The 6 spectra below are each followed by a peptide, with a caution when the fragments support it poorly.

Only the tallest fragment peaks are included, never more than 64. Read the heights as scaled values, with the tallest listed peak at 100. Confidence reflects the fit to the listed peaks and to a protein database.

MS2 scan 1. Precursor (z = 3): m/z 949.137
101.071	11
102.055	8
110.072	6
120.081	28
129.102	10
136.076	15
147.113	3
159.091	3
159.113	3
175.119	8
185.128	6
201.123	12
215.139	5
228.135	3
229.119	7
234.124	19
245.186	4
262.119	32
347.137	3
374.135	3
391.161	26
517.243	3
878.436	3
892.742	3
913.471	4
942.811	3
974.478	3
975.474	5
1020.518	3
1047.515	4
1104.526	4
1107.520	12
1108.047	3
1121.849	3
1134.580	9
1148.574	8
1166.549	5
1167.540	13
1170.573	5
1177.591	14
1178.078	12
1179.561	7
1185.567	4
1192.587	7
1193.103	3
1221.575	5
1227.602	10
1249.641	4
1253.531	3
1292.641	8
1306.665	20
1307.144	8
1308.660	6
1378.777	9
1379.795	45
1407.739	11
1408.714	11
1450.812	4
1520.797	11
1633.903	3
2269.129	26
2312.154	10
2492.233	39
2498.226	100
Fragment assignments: {"y1": 147.113, "y11": 1249.641, "y12": 1306.665, "y13": 1407.739, "y14": 1520.797, "y15": 1633.903, "y21^2": 1134.580, "y22^2": 1178.078, "y23^2": 1227.602, "b2": 262.119, "b3": 391.161, "y1-18": 129.102, "b3-17": 374.135, "a2": 234.124, "prec-18^3": 942.811, "imm E": 102.055, "imm H": 110.072, "imm F": 120.081, "imm Y": 136.076}
Candidate peptides:
1) NFEVSPDGSFMLLTGTSGYLHLLSMK selected as M+1 | 90%
Explained intensity: 34% | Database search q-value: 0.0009 | Source protein: U3 small nucleolar RNA-associated protein 18 homolog (UTP18, A0A8V1AGS5) | Position in protein: 302-327 | Protein's organism: Gallus gallus | Precursor neutral mass: 2844.389 Da (M+1 peak)

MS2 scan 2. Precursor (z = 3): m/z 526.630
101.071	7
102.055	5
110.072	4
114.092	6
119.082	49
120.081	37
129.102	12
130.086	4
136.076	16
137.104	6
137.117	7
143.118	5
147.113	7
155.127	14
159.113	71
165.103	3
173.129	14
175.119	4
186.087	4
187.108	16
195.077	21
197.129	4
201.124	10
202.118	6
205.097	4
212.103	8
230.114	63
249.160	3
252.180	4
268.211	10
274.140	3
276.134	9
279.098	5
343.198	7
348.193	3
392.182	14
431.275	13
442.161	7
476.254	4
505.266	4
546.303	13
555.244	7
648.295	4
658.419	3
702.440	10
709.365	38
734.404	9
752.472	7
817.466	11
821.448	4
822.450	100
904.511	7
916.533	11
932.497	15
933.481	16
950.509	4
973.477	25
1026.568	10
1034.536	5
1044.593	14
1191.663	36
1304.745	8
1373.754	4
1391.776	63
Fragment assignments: {"y1": 155.127, "y2": 252.180, "y6": 702.440, "y7": 817.466, "y8": 916.533, "y9": 1044.593, "y10": 1191.663, "y11": 1304.745, "y12": 1391.776, "b2": 187.108, "b3": 274.140, "y1-18": 137.117, "a2": 159.113, "int. SLF": 348.193, "int. SLFQ": 476.254, "imm Q": 101.071, "imm F": 120.081}
Candidate peptides:
1) SVSLFQVDGIR[+10.0083]NPK[+8.0142] | 99%
Explained intensity: 35% | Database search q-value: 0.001 | Source protein: U3 small nucleolar RNA-associated protein 18 homolog (UTP18, A0A8V1AGS5) | Position in protein: 230-243 | Protein's organism: Gallus gallus | Precursor neutral mass: 1576.868 Da

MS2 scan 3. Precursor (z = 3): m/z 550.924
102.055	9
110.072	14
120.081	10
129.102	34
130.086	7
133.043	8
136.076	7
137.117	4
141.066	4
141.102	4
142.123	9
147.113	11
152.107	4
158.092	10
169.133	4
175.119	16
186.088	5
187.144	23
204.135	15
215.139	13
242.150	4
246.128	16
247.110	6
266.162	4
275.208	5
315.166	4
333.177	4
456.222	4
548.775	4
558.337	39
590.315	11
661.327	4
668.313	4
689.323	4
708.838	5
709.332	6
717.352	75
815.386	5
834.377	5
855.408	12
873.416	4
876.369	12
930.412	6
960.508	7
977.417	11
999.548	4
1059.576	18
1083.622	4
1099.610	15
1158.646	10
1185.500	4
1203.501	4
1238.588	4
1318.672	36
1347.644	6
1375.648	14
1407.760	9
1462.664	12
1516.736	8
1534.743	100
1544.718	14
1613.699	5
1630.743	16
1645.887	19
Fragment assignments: {"y1": 147.113, "y12": 1347.644, "y13": 1462.664, "b2": 186.088, "y1-18": 129.102, "y1-17": 130.086, "a2": 158.092, "imm E": 102.055}
Candidate peptides:
1) NADDDDTEEALGVRK selected as M+3 | 35%
Precursor neutral mass: 1649.750 Da (M+3 peak)

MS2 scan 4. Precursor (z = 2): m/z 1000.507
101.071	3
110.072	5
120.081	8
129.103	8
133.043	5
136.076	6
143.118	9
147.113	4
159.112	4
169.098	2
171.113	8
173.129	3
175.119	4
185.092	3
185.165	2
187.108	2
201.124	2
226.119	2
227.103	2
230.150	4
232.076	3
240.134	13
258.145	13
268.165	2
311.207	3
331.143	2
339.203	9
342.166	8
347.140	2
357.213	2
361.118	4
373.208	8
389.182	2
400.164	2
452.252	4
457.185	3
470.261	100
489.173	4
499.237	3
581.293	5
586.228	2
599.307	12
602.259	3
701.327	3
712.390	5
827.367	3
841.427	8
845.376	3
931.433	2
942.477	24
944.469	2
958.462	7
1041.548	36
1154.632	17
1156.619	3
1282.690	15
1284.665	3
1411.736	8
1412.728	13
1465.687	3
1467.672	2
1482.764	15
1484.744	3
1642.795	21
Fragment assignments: {"y1": 147.113, "y3": 373.208, "y4": 470.261, "y5": 599.307, "y6": 712.390, "y7": 841.427, "y8": 942.477, "y9": 1041.548, "y10": 1154.632, "y11": 1282.690, "y12": 1411.736, "y13": 1482.764, "y14": 1642.795, "b2": 171.113, "b3": 258.145, "b4": 357.213, "b8": 845.376, "b9": 958.462, "y1-18": 129.103, "y4-18": 452.252, "y5-18": 581.293, "b3-18": 240.134, "b4-18": 339.203, "b5-18": 499.237, "b8-18": 827.367, "a2": 143.118, "a3": 230.150, "int. SV-28": 159.112, "int. SV-18": 169.098, "int. IS-28": 173.129, "int. SV": 187.108, "int. IS": 201.124, "int. EP": 227.103, "int. C[+57.0215]A": 232.076, "int. VC[+57.0215]A": 331.143, "int. SVC[+57.0215]": 347.140, "int. C[+57.0215]AE": 361.118, "int. C[+57.0215]AEQ": 489.173, "imm Q": 101.071, "imm C(cam)": 133.043, "y12 M+1": 1412.728}
Candidate peptides:
1) GISVC[+57.0215]AEQIVTEIEPPEK selected as M+1 | 99%
Explained intensity: 84% | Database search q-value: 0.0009 | Source protein: HEAT repeat-containing protein 1 (HEATR1, A0A8V0Y8Z0) | Position in protein: 1242-1259 | Protein's organism: Gallus gallus | Precursor neutral mass: 1998.999 Da (M+1 peak)

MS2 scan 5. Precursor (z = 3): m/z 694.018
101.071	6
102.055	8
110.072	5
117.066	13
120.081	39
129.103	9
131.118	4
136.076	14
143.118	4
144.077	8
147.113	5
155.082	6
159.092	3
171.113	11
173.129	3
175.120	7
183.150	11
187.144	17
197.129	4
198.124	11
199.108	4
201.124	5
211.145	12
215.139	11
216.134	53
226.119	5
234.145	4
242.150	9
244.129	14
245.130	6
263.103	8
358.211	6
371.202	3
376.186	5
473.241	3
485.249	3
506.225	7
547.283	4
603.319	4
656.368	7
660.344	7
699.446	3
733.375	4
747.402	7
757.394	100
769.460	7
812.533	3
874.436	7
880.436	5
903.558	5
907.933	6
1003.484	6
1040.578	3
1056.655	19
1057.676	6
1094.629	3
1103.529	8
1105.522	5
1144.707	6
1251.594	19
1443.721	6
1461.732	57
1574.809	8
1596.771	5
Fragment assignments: {"y1": 147.113, "y2": 234.145, "y3": 371.202, "y4": 485.249, "y7": 874.436, "y8": 1003.484, "y10": 1251.594, "y12": 1461.732, "y13": 1574.809, "b2": 244.129, "b4": 506.225, "y1-18": 129.103, "y12-18": 1443.721, "b2-18": 226.119, "a1": 117.066, "a2": 216.134, "int. PIF": 358.211, "int. FDI": 376.186, "int. FDIP": 473.241, "imm E": 102.055, "imm H": 110.072, "imm F": 120.081, "b2 M+1": 245.130}
Candidate peptides:
1) [+57.0215]-SVFDIPIFTEEFLNHSK | 70%
Precursor neutral mass: 2079.032 Da

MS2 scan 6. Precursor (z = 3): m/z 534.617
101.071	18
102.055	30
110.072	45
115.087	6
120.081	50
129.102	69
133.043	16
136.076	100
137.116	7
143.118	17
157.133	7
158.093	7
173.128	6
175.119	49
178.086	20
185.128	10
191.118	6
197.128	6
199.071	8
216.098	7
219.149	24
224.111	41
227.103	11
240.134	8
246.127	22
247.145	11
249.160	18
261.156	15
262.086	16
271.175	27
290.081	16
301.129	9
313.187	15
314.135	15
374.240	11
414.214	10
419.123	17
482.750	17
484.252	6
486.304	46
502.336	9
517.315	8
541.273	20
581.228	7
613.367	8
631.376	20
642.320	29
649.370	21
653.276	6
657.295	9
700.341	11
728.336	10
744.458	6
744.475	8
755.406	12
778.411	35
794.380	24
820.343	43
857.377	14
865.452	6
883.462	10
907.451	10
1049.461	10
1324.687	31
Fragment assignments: {"y2": 261.156, "y3": 374.240, "y4": 502.336, "y5": 631.376, "y6": 744.458, "y11": 1324.687, "b3": 414.214, "b5": 657.295, "b6": 728.336, "b7": 857.377, "y1-18": 129.102, "y5-18": 613.367, "a2": 249.160, "a6": 700.341, "imm E": 102.055, "imm H": 110.072, "imm Y": 136.076}
Candidate peptides:
1) LYHNEAEIEKLNK selected as M+1 | 99%
Explained intensity: 35% | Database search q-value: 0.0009 | Source protein: Structural maintenance of chromosomes protein (SMC1, Q8AWB7) | Position in protein: 228-240 | Protein's organism: Gallus gallus | Precursor neutral mass: 1600.829 Da (M+1 peak)

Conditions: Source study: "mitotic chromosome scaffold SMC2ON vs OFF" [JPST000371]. The sample material stems from Gallus gallus. Digestion enzyme: trypsin. The spectra were recorded on LTQ Orbitrap Velos.